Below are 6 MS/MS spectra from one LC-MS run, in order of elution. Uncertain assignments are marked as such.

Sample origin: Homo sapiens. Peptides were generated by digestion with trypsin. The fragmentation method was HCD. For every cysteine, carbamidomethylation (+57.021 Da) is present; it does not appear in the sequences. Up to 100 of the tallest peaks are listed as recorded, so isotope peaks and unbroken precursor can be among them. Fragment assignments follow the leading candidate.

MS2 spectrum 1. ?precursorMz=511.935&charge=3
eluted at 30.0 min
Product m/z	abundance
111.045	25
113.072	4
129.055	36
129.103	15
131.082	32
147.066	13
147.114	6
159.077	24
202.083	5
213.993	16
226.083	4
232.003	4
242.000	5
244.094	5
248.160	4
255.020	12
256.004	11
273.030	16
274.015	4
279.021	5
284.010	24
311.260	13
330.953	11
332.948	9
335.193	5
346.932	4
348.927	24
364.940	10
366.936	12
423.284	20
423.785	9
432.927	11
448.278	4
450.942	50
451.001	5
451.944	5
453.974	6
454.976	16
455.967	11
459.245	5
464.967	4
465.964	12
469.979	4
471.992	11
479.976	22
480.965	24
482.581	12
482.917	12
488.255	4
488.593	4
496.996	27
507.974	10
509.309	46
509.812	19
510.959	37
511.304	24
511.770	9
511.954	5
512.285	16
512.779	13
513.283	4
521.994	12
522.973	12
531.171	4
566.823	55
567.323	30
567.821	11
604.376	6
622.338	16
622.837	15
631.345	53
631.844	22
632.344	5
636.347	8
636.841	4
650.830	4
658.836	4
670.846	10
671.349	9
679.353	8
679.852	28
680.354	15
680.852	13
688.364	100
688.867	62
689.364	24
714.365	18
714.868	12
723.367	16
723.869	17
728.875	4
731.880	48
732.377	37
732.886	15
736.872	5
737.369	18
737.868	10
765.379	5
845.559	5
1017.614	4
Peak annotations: y_1 +K at 147.11, y_2 +T at 248.16, y_3 +S at 335.19, y_4 +I at 448.28, y_5 +R at 604.38, y_7 +IK at 845.56, y_7^2 at 423.28, y_9 +GD at 1017.61, y_9^2 at 509.31, y_10^2 +D at 566.82, y_11^2 +E at 631.35, y_12^2 +N at 688.36, y_12^3 at 459.25, y_13^2 +S at 731.88, y_13^3 at 488.26, b_2 +AS at 159.08, y_1-H2O at 129.10, y_11-H2O^2 at 622.34, y_12-H2O^2 at 679.35, y_12-NH3^2 at 679.85, y_13-NH3^2 at 723.37, a_2 at 131.08, int SN at 202.08, int NE-H2O at 226.08, int NE at 244.09, y_7^2 isotope at 423.79, y_13^3 isotope at 488.59, y_9^2 isotope at 509.81, y_10^2 isotope at 567.32, y_10^2 2nd isotope at 567.82, y_11-H2O^2 isotope at 622.84, y_11^2 isotope at 631.84, y_11^2 2nd isotope at 632.34, y_12-NH3^2 isotope at 680.35, y_12-NH3^2 2nd isotope at 680.85, y_12^2 isotope at 688.87, y_12^2 2nd isotope at 689.36, y_13-NH3^2 isotope at 723.87, y_13^2 isotope at 732.38
Likeliest peptide: ASNEDGDIKRISTK [secure, 99%]
Elemental formula: C62H108N20O25

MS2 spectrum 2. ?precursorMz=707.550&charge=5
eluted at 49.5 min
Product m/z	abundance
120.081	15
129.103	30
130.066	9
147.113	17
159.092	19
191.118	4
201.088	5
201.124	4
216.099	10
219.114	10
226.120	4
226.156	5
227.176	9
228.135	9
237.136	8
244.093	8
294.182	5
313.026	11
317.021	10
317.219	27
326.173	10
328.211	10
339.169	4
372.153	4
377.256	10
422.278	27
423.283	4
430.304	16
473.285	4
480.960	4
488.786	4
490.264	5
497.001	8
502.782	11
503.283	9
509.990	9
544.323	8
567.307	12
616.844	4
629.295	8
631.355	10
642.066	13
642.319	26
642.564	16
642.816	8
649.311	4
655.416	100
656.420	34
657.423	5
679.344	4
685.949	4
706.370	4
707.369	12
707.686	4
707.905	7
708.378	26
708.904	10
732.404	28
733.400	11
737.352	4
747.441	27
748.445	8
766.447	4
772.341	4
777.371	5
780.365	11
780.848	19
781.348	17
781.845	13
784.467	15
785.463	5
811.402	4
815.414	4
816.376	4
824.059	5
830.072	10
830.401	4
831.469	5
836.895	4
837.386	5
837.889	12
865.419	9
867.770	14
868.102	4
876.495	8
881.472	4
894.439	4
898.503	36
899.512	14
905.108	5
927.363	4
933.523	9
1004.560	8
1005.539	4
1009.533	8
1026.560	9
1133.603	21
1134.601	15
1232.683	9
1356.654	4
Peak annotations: y_1 +K at 147.11, y_3 +GL at 317.22, y_4 +L at 430.30, y_6 +PQ at 655.42, y_6^2 at 328.21, y_8 +NE at 898.50, y_9 +Q at 1026.56, b_2 +KP at 226.16, b_4 +PV at 422.28, b_7 +PLD at 747.44, b_8 +W at 933.52, b_9 +A at 1004.56, b_9^2 at 502.78, b_10 +E at 1133.60, b_10^2 at 567.31, b_11 +V at 1232.68, b_11^2 at 616.84, y_1-H2O at 129.10, y_7-H2O at 766.45, y_8-NH3 at 881.47, y_9-NH3 at 1009.53, int AE at 201.09, int QS at 216.10, int PQ at 226.12, int VQ at 228.14, int DQ at 244.09, int PPV at 294.18, int PLD at 326.17, int DQQ at 372.15, int PVPLDW at 708.38, imm. W at 159.09, b_4 isotope at 423.28, b_9^2 isotope at 503.28, y_6 isotope at 656.42, y_6 2nd isotope at 657.42, b_7 isotope at 748.45, y_8 isotope at 899.51, b_10 isotope at 1134.60
Likeliest peptide: KPPVPLDWAEVQSQGEETN(deam)ASDQQNEPQLGLK [outside chance, 30%] or KPPVPLDWAEVQSQ(deam)GEETNASDQQNEPQLGLK [outside chance, 15%] or KPPVPLDWAEVQSQGEETNASDQ(deam)QNEPQLGLK [outside chance, 15%] or KPPVPLDWAEVQSQGEETNASDQQNEPQLGLK picked at isotope +1 [outside chance, 15%]

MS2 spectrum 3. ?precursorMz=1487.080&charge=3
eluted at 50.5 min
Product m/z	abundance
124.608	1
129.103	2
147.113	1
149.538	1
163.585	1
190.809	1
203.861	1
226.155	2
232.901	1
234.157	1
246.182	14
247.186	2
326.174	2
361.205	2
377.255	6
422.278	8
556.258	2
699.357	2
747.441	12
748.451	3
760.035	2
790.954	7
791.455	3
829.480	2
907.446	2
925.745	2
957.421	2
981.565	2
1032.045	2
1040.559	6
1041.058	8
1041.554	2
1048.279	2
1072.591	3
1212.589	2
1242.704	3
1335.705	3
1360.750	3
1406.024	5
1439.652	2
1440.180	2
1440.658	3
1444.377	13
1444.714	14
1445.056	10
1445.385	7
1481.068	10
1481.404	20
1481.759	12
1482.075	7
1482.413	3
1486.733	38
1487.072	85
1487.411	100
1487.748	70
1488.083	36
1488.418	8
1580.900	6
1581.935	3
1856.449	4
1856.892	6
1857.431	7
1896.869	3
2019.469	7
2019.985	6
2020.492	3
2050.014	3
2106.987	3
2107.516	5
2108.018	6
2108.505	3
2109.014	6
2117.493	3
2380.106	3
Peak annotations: y_1 +K at 147.11, y_2 +V at 246.18, y_3 +D at 361.21, y_7 at 829.48, y_9 +KD at 1072.59, y_11 +GL at 1242.70, y_14 +PQL at 1580.90, y_14^2 at 790.95, y_18^2 at 1040.56, y_33^2 at 1856.89, y_36^2 +PLD at 2019.47, y_39^3 +PPV at 1444.38, b_2 +KP at 226.16, b_4 +PV at 422.28, b_7 +PLD at 747.44, b_12 at 1360.75, b_19 at 2106.99, b_22 +ASD at 2380.11, b_37^2 at 2050.01, b_38^2 +D at 2107.52, y_1-H2O at 129.10, y_18-NH3^2 at 1032.05, precursor-H2O^3 at 1481.07, precursor^3 at 1487.07, int PLD at 326.17, y_2 isotope at 247.19, b_7 isotope at 748.45, y_14^2 isotope at 791.46, y_18^2 isotope at 1041.06, y_18^2 2nd isotope at 1041.55, y_39^3 isotope at 1444.71, y_39^3 2nd isotope at 1445.06, y_39^3 3rd isotope at 1445.39, precursor-H2O^3 isotope at 1481.40, precursor^3 isotope at 1487.41, precursor^3 2nd isotope at 1487.75, precursor^3 3rd isotope at 1488.08, y_36^2 isotope at 2019.99, y_36^2 2nd isotope at 2020.49, b_38^2 isotope at 2108.02, b_38^2 2nd isotope at 2108.51, b_38^2 3rd isotope at 2109.01
Likeliest peptide: KPPVPLDWAEVQSQGEETN(deam)ASDQQNEPQLGLKDQQVLDVK [uncertain, 50%] or KPPVPLDWAEVQSQ(deam)GEETNASDQQNEPQLGLKDQQVLDVK [outside chance, 20%] or KPPVPLDWAEVQ(deam)SQGEETNASDQQNEPQLGLKDQQVLDVK [outside chance, 5%]
The doubt is over which residue is modified.

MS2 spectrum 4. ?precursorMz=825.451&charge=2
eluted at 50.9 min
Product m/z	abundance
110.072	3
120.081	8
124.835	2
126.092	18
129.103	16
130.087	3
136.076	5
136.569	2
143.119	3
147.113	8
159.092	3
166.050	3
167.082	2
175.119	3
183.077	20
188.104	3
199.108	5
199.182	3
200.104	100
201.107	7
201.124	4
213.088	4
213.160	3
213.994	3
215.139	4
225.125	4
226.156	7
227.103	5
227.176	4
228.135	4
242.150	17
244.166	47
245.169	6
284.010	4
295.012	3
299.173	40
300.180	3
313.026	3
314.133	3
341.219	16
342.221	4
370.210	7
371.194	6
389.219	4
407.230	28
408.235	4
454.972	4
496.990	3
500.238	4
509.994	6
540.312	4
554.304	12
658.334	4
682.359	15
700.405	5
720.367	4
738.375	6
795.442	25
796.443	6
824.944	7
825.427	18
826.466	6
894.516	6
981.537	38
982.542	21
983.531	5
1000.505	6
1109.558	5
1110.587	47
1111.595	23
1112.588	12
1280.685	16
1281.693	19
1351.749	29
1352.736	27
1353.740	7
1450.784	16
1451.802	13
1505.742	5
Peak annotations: y_1 +K at 147.11, y_2 +P at 244.17, y_3 +Y at 407.23, y_4 +F at 554.30, y_5 +Q at 682.36, y_6 +L at 795.44, y_7 +V at 894.52, y_8 +S at 981.54, y_9 +E at 1110.59, y_10 +K(ac) at 1280.69, y_12 +VA at 1450.78, b_2 +AQ at 200.10, b_3 +V at 299.17, b_4 +A at 370.21, b_5 +K(ac) at 540.31, y_1-H2O at 129.10, y_1-NH3 at 130.09, y_2-H2O at 226.16, y_3-H2O at 389.22, b_2-NH3 at 183.08, b_7-H2O at 738.38, int VL at 213.16, int QV at 228.14, int AK(ac) at 242.15, int VAK(ac) at 341.22, int AK(ac)E at 371.19, imm. F at 120.08, imm. K(ac)-NH3 at 126.09, imm. Y at 136.08, imm. K(ac) at 143.12, b_2 isotope at 201.11, y_2 isotope at 245.17, b_3 isotope at 300.18, int VAK(ac) isotope at 342.22, y_3 isotope at 408.24, y_6 isotope at 796.44, y_8 isotope at 982.54, y_9 isotope at 1111.60, y_9 2nd isotope at 1112.59, y_10 isotope at 1281.69
Likeliest peptide: AQVAK(ac)ESVLQFYPK [secure, 99%]
Elemental formula: C77H120N18O22

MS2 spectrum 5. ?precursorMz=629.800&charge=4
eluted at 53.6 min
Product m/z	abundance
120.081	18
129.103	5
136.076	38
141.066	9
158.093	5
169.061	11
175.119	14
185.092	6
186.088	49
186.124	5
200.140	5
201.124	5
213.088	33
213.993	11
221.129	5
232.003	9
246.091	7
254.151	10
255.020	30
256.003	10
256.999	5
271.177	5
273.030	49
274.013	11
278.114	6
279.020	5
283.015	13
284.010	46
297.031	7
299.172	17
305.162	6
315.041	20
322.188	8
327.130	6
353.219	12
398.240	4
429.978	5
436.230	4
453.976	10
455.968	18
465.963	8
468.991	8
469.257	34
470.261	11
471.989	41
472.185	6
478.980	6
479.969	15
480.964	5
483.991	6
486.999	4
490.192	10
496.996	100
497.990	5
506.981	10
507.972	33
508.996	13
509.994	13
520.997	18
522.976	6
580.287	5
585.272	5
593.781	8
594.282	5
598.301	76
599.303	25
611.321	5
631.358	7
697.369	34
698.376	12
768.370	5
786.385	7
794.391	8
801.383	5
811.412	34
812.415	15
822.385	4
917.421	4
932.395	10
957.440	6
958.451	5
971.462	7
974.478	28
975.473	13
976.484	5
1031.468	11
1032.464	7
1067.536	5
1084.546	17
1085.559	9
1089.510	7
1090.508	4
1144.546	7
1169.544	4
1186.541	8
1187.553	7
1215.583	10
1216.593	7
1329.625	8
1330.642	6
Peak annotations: y_1 +R at 175.12, y_2 +F at 322.19, y_3 +F at 469.26, y_4 +E at 598.30, y_5 +V at 697.37, y_6 +N at 811.41, y_7 +Y at 974.48, y_8 +D at 1089.51, y_9^2 +P at 593.78, b_2 +AN at 186.09, b_3 +I at 299.17, b_4 +V at 398.24, b_9 at 971.46, b_10 +I at 1084.55, b_11 +M at 1215.58, b_12 +N at 1329.63, y_2-NH3 at 305.16, y_4-H2O at 580.29, y_6-NH3 at 794.39, y_7-NH3 at 957.44, y_9-NH3^2 at 585.27, b_2-NH3 at 169.06, a_2 at 158.09, a_3 at 271.18, int NPD at 327.13, int NPDY at 490.19, imm. F at 120.08, imm. Y at 136.08, y_3 isotope at 470.26, y_9^2 isotope at 594.28, y_4 isotope at 599.30, y_5 isotope at 698.38, y_6 isotope at 812.42, y_7-NH3 isotope at 958.45, y_7 isotope at 975.47, y_7 2nd isotope at 976.48, y_8 isotope at 1090.51, b_11 isotope at 1216.59
Likeliest peptide: ANIVAYHDSIMNPDYNVEFFR picked at isotope +1 [probable, 90%]
Elemental formula: C114H163N29O34S

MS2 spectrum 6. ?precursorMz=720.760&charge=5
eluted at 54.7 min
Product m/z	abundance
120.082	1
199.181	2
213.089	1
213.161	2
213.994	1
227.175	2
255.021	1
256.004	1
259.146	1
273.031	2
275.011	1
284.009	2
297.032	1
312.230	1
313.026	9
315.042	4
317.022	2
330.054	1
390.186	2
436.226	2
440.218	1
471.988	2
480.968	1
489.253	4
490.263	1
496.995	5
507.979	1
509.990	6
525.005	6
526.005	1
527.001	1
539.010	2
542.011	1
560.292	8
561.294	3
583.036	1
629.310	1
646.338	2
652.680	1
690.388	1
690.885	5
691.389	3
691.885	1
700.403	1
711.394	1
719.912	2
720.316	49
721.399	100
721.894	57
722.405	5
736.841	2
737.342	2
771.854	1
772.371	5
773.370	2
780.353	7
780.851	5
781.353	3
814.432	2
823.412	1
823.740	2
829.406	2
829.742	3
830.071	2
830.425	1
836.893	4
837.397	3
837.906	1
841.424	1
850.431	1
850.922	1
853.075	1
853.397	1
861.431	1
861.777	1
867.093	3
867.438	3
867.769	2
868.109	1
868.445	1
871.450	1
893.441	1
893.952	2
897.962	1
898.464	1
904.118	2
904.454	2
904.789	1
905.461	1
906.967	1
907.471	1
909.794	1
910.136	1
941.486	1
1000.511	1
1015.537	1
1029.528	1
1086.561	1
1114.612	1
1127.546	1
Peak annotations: y_6 at 711.39, y_8 +TE at 941.49, y_10 +GE at 1127.55, y_13^2 +SEE at 736.84, y_14^2 +S at 780.35, y_15^2 +I at 836.89, y_16^2 +L at 893.44, y_18^2 +TI at 1000.51, y_23^3 at 829.41, y_24^3 +I at 867.09, y_25^3 +Q at 909.79, b_14^2 at 772.37, y_7-NH3 at 823.41, y_14-NH3^2 at 771.85, imm. F at 120.08, y_13^2 isotope at 737.34, y_14^2 isotope at 780.85, y_14^2 2nd isotope at 781.35, y_23^3 isotope at 829.74, y_23^3 2nd isotope at 830.07, y_15^2 isotope at 837.40, y_15^2 2nd isotope at 837.91, y_25^3 isotope at 910.14
Likeliest peptide: (ac)-FAMVAPDVQIEDGKGTILISSEEGETEANNHKK [secure, 98%]
Elemental formula: C154H247N41O56S